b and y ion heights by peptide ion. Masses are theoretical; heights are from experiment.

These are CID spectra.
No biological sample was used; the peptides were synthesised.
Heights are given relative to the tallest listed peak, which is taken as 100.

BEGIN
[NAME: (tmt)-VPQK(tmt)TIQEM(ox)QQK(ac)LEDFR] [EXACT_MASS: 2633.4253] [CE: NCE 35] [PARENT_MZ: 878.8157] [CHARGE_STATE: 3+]
m/z (Th)   Relative   label
================================
1529.8762  1          b9
1509.7002  1          y11
1382.8408  3          b8
1381.6416  3          y10
1253.7982  5          b7
1252.5990  4          y9
1230.6641  5          b16^2
1157.1299  100        b15^2
1153.6042  61         y16^2
1125.7396  64         b6
1105.5636  4          y8
1099.6165  12         b14^2
1041.0486  2          y14^2
1035.0951  5          b13^2
1012.6555  2          b5
978.5530   14         b12^2
977.5051   4          y7
911.6078   1          b4
862.4196   5          y13^2
849.4465   6          y6
829.4710   19         b10^2
765.4417   4          b9^2
691.9240   21         b8^2
679.3409   8          y5
627.4027   16         b7^2
566.2569   4          y4
563.3734   17         b6^2
554.3500   2          b3
506.8314   6          b5^2
456.3076   2          b4^2
437.2143   7          y3
329.2386   20         b1
322.1874   56         y2
END

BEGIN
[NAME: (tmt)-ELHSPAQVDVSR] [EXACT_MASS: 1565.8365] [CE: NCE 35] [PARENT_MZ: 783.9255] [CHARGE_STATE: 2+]
m/z (Th)   Relative   label
================================
1392.7321  10         b11
1305.7001  5          b10
1208.6382  44         y11
1206.6316  68         b9
1095.5542  71         y10
1091.6046  8          b8
992.5363   10         b7
958.4952   85         y9
871.4632   100        y8
864.4777   6          b6
793.4406   2          b5
703.3734   5          y6
696.3878   71         b4
653.3536   6          b10^2
609.3558   60         b3
604.8228   10         y11^2
603.8195   36         b9^2
575.3148   7          y5
496.7718   11         b7^2
476.2463   10         y4
472.2969   56         b2
432.7425   4          b6^2
361.2194   60         y3
359.2128   55         b1
262.1510   2          y2
END

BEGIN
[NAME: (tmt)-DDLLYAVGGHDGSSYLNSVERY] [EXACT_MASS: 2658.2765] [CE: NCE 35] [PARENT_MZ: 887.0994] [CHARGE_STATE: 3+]
m/z (Th)   Relative   label
================================
1739.7983  2          y16
1640.7300  17         y15
1616.7754  11         b14
1583.7085  4          y14
1526.6870  9          y13
1389.6281  51         y12
1385.6898  4          b11
1274.6012  72         y11
1270.6630  4          b10
1217.5797  21         y10
1161.5580  32         b20^2
1158.0505  13         y21^2
1133.6040  43         b9
1130.5476  66         y9
1100.5371  19         y20^2
1097.0367  2          b19^2
1076.5825  38         b8
1047.5026  23         b18^2
1043.9951  28         y19^2
1043.5156  21         y8
1019.5611  79         b7
1003.9865  21         b17^2
987.4531   17         y18^2
946.9650   28         b16^2
920.4927   96         b6
905.9214   17         y17^2
890.4230   11         b15^2
880.4523   9          y7
870.4028   53         y16^2
849.4556   57         b5
820.8686   100        y15^2
808.8914   100        b14^2
792.3578   38         y14^2
767.3682   43         y6
765.3753   38         b13^2
763.8472   32         y13^2
721.8593   15         b12^2
695.3177   15         y12^2
693.3486   92         b11^2
686.3922   87         b4
653.3253   26         y5
635.8351   28         b10^2
609.2935   6          y10^2
573.3082   28         b3
566.2933   9          y4
467.2249   13         y3
460.2241   26         b2
440.7298   4          y7^2
384.1878   6          y6^2
345.1971   26         b1
338.1823   11         y2
END

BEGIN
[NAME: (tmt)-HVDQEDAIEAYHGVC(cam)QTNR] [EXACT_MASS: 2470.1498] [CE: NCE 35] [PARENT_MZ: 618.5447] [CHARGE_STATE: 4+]
m/z (Th)   Relative   label
================================
1134.5109  1          y9
1024.4897  9          b7
1003.4371  2          y17^2
977.4518   1          b15^2
971.4476   5          y8
953.4526   2          b6
945.9236   7          y16^2
897.4365   2          b14^2
881.8943   43         y15^2
847.9022   2          b13^2
838.4257   5          b5
834.3887   25         y7
819.3915   5          b12^2
817.3730   100        y14^2
777.3672   5          y6
766.3533   3          b18^3
759.8596   55         y13^2
750.8621   5          b11^2
728.3390   2          b17^3
724.3410   75         y12^2
709.3831   13         b4
702.3166   3          y18^3
694.6564   5          b16^3
678.2988   15         y5
669.3304   37         b10^2
667.7990   92         y11^2
651.9703   5          b15^3
633.8118   10         b9^2
630.9515   3          y16^3
603.2776   56         y10^2
598.6267   16         b14^3
588.2653   9          y15^3
581.3245   38         b3
569.2905   10         b8^2
567.7591   19         y9^2
565.6039   11         b13^3
546.5967   19         b12^3
545.2511   3          y14^3
518.2681   7          y4
512.7485   53         b7^2
506.9088   3          y13^3
486.2274   19         y8^2
483.2297   9          y12^3
477.2299   59         b6^2
466.2975   18         b2
445.5351   3          y11^3
419.7165   36         b5^2
417.6980   2          y7^2
402.5208   2          y10^3
390.2096   2          y3
389.1872   2          y6^2
378.8418   1          y9^3
367.2291   20         b1
355.1952   27         b4^2
339.6530   4          y5^2
291.1659   18         b3^2
289.1619   1          y2
END

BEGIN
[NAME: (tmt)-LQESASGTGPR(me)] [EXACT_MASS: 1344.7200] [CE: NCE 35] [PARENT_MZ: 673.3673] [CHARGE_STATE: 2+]
m/z (Th)   Relative   label
================================
1157.6000  12         b10
1060.5472  40         b9
1003.4803  100        y10
902.4781   18         b7
875.4218   39         y9
845.4566   28         b6
758.4246   29         b5
746.3792   76         y8
687.3875   19         b4
659.3471   21         y7
600.3555   67         b3
588.3100   17         y6
502.2438   5          y10^2
501.2780   12         y5
471.3128   40         b2
444.2565   8          y4
343.2088   54         y3
294.6586   2          y6^2
286.1874   4          y2
251.1426   1          y5^2
END

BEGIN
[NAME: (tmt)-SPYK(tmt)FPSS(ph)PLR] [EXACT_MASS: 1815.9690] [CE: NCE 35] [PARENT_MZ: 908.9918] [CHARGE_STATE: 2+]
m/z (Th)   Relative   label
================================
1642.8646  18         b10
1529.7805  1          b9
1500.7814  27         y10
1432.7278  3          b8
1403.7285  20         y9
1265.7294  11         b7
1240.6653  12         y8
1178.6974  5          b6
1081.6447  100        b5
934.5762   59         b4
883.4073   48         y7
821.9360   47         b10^2
765.3939   8          b9^2
750.8943   72         y10^2
736.3389   60         y6
716.8676   4          b8^2
702.3679   79         y9^2
639.2862   14         y5
633.3683   6          b7^2
620.8362   15         y8^2
589.8524   6          b6^2
577.3184   9          b3
552.2542   3          y4
541.3259   10         b5^2
442.2073   3          y7^2
414.2550   4          b2
385.2558   93         y3
317.2022   23         b1
END

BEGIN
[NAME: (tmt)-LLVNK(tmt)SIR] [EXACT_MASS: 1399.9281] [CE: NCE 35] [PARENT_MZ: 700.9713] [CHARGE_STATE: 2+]
m/z (Th)   Relative   label
================================
1226.8236  38         b7
1113.7396  13         b6
1058.6884  100        y7
1026.7075  7          b5
945.6043   39         y6
846.5359   40         y5
732.4929   8          y4
669.4497   46         b4
613.9155   50         b7^2
557.3734   21         b6^2
555.4067   28         b3
529.8478   18         y7^2
513.8574   9          b5^2
473.3058   4          y6^2
456.3383   48         b2
375.2350   4          y3
343.2543   62         b1
288.2030   5          y2
END

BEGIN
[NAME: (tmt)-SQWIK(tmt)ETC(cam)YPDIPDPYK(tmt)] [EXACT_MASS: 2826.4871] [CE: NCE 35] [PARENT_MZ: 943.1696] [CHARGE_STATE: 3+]
m/z (Th)   Relative   label
================================
1980.0302  1          b12
1654.8663  4          b9
1597.7770  1          y11
1496.7292  1          y10
1491.8030  2          b8
1336.6986  7          y9
1331.7723  1          b7
1230.7247  3          b6
1226.6166  1          b16^2
1192.1240  2          y15^2
1173.6353  14         y8
1101.6821  2          b5
1099.0844  3          y14^2
1096.5586  100        b14^2
1076.5825  1          y7
1042.5424  4          y13^2
1039.0450  3          b13^2
990.5187   53         b12^2
961.5556   14         y6
876.4632   3          b10^2
848.4716   30         y5
827.9368   49         b9^2
751.4188   2          y4
746.4052   26         b8^2
744.4242   4          b4
666.3898   7          b7^2
636.3918   99         y3
631.3401   3          b3
615.8660   10         b6^2
551.3447   4          b5^2
539.3391   3          y2
481.2814   1          y6^2
445.2608   2          b2
376.2757   10         y1
END

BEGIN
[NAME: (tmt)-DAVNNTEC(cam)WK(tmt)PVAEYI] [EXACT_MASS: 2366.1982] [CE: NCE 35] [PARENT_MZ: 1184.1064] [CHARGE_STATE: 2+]
m/z (Th)   Relative   label
================================
1872.9679  1          b12
1852.9102  5          y13
1738.8672  4          y12
1676.8467  27         b10
1624.8242  5          y11
1523.7766  7          y10
1394.7340  13         y9
1319.5887  12         b9
1234.7034  6          y8
1133.5094  9          b8
1118.5591  68         b15^2
1048.6240  19         y7
1037.0275  100        b14^2
1012.0115  42         y15^2
976.4929   3          y14^2
973.4788   18         b7
972.5061   40         b13^2
936.9875   63         b12^2
926.9587   2          y13^2
887.4534   7          b11^2
844.4362   7          b6
838.9269   65         b10^2
762.3919   1          y10^2
743.3885   9          b5
697.8706   2          y9^2
691.3661   9          y6
629.3456   7          b4
515.3027   11         b3
416.2343   7          b2
345.1971   8          b1
END

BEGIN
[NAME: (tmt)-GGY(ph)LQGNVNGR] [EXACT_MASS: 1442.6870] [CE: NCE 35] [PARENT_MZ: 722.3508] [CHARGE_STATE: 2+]
m/z (Th)   Relative   label
================================
1269.5826  45         b10
1212.5612  40         b9
1157.5099  22         y10
1100.4884  11         y9
1098.5182  76         b8
999.4498   66         b7
885.4069   29         b6
857.4588   27         y8
828.3854   100        b5
744.3748   36         y7
700.3268   86         b4
616.3162   83         y6
587.2428   37         b3
579.2586   3          y10^2
559.2947   35         y5
445.2518   35         y4
429.2330   2          y8^2
346.1833   31         y3
344.2131   12         b2
287.1917   14         b1
232.1404   15         y2
END

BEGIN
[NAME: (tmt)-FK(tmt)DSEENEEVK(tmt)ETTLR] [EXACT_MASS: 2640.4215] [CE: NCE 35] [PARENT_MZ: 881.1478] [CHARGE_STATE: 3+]
m/z (Th)   Relative   label
================================
1907.9396  1          y14
1792.9126  8          y13
1665.8372  3          b10
1576.8380  2          y11
1566.7688  7          b9
1447.7954  3          y10
1437.7262  8          b8
1333.7524  3          y9
1308.6836  3          b7
1234.1622  47         b15^2
1204.7098  9          y8
1194.6406  13         b6
1177.6201  10         b14^2
1133.1024  6          y15^2
1127.0963  5          b13^2
1076.5725  18         b12^2
1075.6672  10         y7
1065.5980  14         b5
1012.0512  9          b11^2
976.5989   8          y6
954.4734   8          y14^2
936.5555   3          b4
896.9600   43         y13^2
853.4439   9          y12^2
849.5234   100        b3
833.4222   6          b10^2
788.9226   19         y11^2
783.8881   13         b9^2
734.4965   7          b2
724.4013   30         y10^2
719.3668   7          b8^2
667.3799   6          y9^2
654.8455   7          b7^2
619.3409   7          y5
602.8586   15         y8^2
597.8240   7          b6^2
538.3373   18         y7^2
533.3027   5          b5^2
490.2984   17         y4
488.8031   4          y6^2
468.7814   1          b4^2
425.2654   25         b3^2
389.2507   4          y3
377.2386   5          b1
288.2030   1          y2
END

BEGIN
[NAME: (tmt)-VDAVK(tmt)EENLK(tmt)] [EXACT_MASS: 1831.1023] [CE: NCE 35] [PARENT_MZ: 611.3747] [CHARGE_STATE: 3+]
m/z (Th)   Relative   label
================================
861.4879   8          y5
752.4427   39         y9^2
732.4453   13         y4
728.9242   18         b9^2
694.9293   100        y8^2
672.3822   25         b8^2
659.4108   11         y7^2
615.3607   5          b7^2
614.3711   3          b4
603.4027   15         y3
550.8394   27         b6^2
515.3027   10         b3
489.3598   10         y2
486.3181   17         b5^2
444.2656   45         b2
376.2757   15         y1
366.7263   2          y4^2
329.2386   7          b1
302.2050   1          y3^2
END

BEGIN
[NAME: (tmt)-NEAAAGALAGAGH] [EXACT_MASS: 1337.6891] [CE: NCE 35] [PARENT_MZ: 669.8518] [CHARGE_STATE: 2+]
m/z (Th)   Relative   label
================================
1183.6268  100        b12
1126.6053  68         b11
1055.5682  26         b10
998.5468   78         b9
995.4905   5          y12
927.5097   67         b8
866.4479   11         y11
814.4257   66         b7
795.4108   7          y10
743.3885   19         b6
724.3737   8          y9
686.3671   23         b5
653.3365   13         y8
615.3300   18         b4
596.3151   5          y7
544.2928   14         b3
525.2780   17         y6
498.2489   1          y12^2
473.2557   18         b2
412.1939   30         y5
344.2131   7          b1
341.1568   31         y4
284.1353   11         y3
213.0982   19         y2
END